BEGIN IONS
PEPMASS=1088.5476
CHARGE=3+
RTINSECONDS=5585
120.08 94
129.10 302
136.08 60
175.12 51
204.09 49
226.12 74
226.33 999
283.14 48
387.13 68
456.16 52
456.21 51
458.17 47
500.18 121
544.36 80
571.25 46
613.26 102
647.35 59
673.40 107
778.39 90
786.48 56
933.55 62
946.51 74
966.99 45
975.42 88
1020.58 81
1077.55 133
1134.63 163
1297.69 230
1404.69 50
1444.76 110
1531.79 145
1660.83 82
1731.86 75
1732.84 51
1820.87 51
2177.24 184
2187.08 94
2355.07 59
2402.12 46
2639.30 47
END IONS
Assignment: GNKPDLHLAMPTEQAESFYNSFLEQLRK (secure)
Mods: none
Chemical formula: C145H223N39O45S
Calculated monoisotopic mass: 3262.6081 Da
Precursor mass error: +3.9 ppm
Explained intensity: 51%
Bond coverage: 15 of 27
Order not shown by the fragments: G1-L6, H7-A9, P11-E13, Q25-K28
Fragment ions: imm(F) = 120.08, y1-H2O = 129.10, imm(Y) = 136.08, b3-NH3 = 283.14, int. PTEQ = 456.21, y4 = 544.36, int. PDLHLA = 647.35, y5 = 673.40, y6 = 786.48, y7 = 933.55, b9 = 946.51, y8 = 1020.58, b10 = 1077.55, y9 = 1134.63, y10 = 1297.69, b13 = 1404.69, y11 = 1444.76, y12 = 1531.79, y13 = 1660.83, y14 = 1731.86, b16 = 1732.84, y18 = 2187.08, y22 = 2639.30

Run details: This sample is of Rattus norvegicus origin. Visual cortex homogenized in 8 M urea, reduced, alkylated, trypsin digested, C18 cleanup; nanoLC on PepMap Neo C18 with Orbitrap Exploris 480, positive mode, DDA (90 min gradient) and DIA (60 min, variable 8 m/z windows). Experimental condition: strain: Brown Norway; material: visual cortex; treatment: orchiectomy. Digestion enzyme: trypsin. The experiment used Orbitrap Exploris 480 as its mass spectrometer.